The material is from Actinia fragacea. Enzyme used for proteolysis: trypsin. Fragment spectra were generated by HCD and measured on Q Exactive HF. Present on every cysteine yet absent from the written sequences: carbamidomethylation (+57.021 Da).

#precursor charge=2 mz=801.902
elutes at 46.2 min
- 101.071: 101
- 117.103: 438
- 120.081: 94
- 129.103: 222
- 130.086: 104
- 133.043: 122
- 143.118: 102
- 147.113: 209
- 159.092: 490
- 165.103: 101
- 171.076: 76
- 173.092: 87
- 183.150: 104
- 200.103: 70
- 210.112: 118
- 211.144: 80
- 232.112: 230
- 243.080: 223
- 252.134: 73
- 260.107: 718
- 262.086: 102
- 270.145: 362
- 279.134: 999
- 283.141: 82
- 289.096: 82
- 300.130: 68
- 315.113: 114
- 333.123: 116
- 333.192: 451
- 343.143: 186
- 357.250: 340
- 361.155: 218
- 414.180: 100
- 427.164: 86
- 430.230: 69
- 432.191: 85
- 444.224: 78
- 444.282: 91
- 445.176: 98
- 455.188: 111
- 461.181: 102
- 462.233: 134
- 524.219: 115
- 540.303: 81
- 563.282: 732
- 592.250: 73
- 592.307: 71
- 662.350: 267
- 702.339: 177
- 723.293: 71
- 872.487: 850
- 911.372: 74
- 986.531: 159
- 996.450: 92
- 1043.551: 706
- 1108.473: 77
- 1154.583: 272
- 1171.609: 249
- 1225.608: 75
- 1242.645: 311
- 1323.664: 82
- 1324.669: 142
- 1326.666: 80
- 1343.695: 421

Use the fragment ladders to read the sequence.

With a charge of 2+, the precursor at m/z 801.902 amounts to 1601.789 Da as a neutral molecule.

In the y series, reading runs from the C-terminus and begins at water plus a proton (19.018):
y1 147.113: +128.095 = K
y2 333.192: +186.079 = W
y3 462.233: +129.041 = E
y4 563.282: +101.049 = T
y5 662.350: +99.068 = V
y7 872.487: +210.137 = perhaps L/I + P (order unknown)
y8 986.531: +114.044 = N
y9 1043.551: +57.020 = G
y10 1171.609: +128.058 = Q
y11 1242.645: +71.036 = A
y12 1343.695: +101.050 = T
Step from the final y ion to the whole peptide (MH+): 259.10 = perhaps C(+57.02) + V, or M + Q (order unknown)

b fragments, read from the N-terminus, starting with one proton (1.007):
b2 260.107: +259.100 = perhaps C(+57.02) + V, or M + Q (order unknown)
b3 361.155: +101.048 = T
b4 432.191: +71.036 = A

These singly charged ions give only part of the sequence: [259.100]TAQGN[210.137]VTEWK.

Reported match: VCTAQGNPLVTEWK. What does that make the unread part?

259.100: VC(cam), 259.099 by calculation
210.137: PL, 210.137 by calculation
Peptide mass: 1601.787 Da (calculated).

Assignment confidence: 0.99
Peak identities:
| m/z | ion |
|---|---|
| 147.11 | y1 |
| 333.19 | y2 |
| 462.23 | y3 |
| 563.28 | y4 |
| 662.35 | y5 |
| 872.49 | y7 |
| 986.53 | y8 |
| 1043.55 | y9 |
| 1171.61 | y10 |
| 1242.65 | y11 |
| 1343.70 | y12 |
| 260.11 | b2 |
| 361.16 | b3 |
| 432.19 | b4 |
| 129.10 | y1-H2O |
| 130.09 | y1-NH3 |
| 444.22 | y3-H2O |
| 1154.58 | y10-NH3 |
| 1326.67 | y12-NH3 |
| 343.14 | b3-H2O |
| 414.18 | b4-H2O |
| 232.11 | a2 |
| 173.09 | int. TA |
| 183.15 | int. PL-CO |
| 200.10 | int. AQ |
| 211.14 | int. PL |
| 262.09 | int. CT |
| 300.13 | int. QGN |
| 315.11 | int. CTA-H2O |
| 333.12 | int. CTA |
| 461.18 | int. CTAQ |
| 540.30 | int. PLVTE |
| 101.07 | imm. Q |
| 133.04 | imm. C(cam) |
| 159.09 | imm. W |